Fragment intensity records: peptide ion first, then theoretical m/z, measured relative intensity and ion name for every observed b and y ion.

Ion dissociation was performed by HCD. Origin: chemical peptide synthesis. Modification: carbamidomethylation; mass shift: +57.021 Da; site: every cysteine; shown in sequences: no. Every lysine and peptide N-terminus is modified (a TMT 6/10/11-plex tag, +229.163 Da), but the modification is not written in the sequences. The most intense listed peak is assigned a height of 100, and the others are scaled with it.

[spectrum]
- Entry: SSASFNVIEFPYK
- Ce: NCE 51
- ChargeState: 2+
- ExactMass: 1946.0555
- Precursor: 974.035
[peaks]
317.202:60 [b1]  376.276:27 [y1]  404.234:77 [b2]  475.271:69 [b3]  539.339:12 [y2]  562.303:100 [b4]  636.392:15 [y3]  709.372:37 [b5]  783.460:2 [y4]  823.415:79 [b6]
922.483:8 [b7]  1035.567:2 [b8]